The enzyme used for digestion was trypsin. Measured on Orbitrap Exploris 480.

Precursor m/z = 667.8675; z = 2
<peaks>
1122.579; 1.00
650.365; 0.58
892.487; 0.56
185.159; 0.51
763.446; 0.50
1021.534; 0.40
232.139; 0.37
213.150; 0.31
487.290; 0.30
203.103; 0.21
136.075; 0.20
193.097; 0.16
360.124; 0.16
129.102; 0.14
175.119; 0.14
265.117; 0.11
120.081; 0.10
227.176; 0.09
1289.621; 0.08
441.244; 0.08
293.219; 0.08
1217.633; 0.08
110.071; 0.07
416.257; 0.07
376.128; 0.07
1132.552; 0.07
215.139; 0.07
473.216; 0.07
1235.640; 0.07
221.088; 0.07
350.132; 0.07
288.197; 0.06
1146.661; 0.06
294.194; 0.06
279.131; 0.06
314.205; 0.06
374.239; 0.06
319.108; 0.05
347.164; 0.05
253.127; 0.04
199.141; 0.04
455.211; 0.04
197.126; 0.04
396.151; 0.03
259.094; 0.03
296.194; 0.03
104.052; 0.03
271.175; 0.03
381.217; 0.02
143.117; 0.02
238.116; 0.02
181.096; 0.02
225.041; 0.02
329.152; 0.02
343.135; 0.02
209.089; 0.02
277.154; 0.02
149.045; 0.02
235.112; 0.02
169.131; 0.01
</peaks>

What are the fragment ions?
{"136.075": "immonium Y", "175.119": "y1", "197.126": "internal LT-18", "215.139": "internal LT", "259.094": "internal EE", "271.175": "y2-17", "277.154": "internal LY", "288.197": "y2", "296.194": "b3-18", "314.205": "b3", "416.257": "y3", "487.290": "y4", "650.365": "y5", "763.446": "y6", "892.487": "y7", "1021.534": "y8", "1122.579": "y9", "1217.633": "y10-18", "1235.640": "y10"}

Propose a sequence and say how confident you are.
#1 VLTEELYAQLR: secure